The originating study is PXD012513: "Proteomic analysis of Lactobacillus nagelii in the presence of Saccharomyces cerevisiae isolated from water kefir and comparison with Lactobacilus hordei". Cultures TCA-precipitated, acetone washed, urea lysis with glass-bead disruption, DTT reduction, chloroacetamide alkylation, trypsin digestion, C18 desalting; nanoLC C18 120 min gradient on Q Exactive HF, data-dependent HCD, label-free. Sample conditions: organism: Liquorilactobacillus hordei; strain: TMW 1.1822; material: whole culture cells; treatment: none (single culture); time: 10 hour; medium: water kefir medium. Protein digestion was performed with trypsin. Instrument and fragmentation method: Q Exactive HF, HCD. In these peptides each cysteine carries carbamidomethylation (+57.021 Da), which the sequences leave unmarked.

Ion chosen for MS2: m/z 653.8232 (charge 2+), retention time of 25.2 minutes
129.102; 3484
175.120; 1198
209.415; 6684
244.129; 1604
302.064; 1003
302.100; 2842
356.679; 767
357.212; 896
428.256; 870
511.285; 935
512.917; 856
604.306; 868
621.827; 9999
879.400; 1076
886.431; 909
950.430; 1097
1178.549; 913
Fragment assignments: 175.12 is y1+ +R, 604.31 is y5+, 879.40 is y7+ +M(ox)Q, 950.43 is y8+ +A, 1178.55 is y10+ +DI, 244.13 is b2+ +KD, 357.21 is b3+ +I, 428.26 is b4+ +A, 511.29 is b5-CH4SO+, 621.83 is prec-CH4SO++
Best candidate: KDIAM(ox)QSVNER
Reliability: very high, 99%
Mods: oxidation on M5
Error: -2.2 ppm
Explained intensity: 54%
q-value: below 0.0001
Protein match: Histidinol dehydrogenase (hisD, A0A3Q8CKL1)
Residues: 290-300
Taxon: Liquorilactobacillus hordei
Measured neutral mass: 1305.632 Da
Order not fixed by the main ion series: M5-Q6, S7-E10